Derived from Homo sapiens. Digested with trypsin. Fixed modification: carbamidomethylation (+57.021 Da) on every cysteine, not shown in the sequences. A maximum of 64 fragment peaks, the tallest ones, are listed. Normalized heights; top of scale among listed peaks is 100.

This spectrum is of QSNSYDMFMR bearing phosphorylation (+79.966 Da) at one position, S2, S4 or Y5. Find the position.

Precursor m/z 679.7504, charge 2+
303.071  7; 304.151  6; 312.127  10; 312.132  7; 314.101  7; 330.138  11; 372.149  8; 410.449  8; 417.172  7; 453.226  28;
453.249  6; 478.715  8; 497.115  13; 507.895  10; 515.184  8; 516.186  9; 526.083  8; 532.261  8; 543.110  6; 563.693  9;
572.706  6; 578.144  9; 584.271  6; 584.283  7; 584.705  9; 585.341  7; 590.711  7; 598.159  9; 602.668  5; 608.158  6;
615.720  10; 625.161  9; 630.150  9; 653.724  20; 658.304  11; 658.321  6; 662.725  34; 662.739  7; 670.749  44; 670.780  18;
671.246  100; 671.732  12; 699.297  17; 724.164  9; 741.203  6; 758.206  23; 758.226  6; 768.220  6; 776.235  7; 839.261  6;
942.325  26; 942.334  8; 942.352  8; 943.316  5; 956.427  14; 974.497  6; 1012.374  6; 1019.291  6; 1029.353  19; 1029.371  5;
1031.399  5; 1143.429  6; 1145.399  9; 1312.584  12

So it is Y5: QSNSY(ph)DMFMR. Checked against b4 at 417.172 and y6 at 942.325: Y5 fits, no fit for S4. Compatible with b3 at 330.138, y6 at 942.325 and y7 at 1029.353: Y5. Not compatible: S2.

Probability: 0.99
Interpreted peaks: 671.246 (precursor-NH3++); 670.749 (precursor-H2O++); 453.226 (y3); 942.325 (y6); 758.206 (b6-NH3); 1029.353 (y7); 699.297 (y5); 330.138 (b3); 615.720 (y9++); 563.693 (y8-NH3++); 515.184 (y7++); 417.172 (b4); 312.132 (b3-H2O); 584.271 (y4)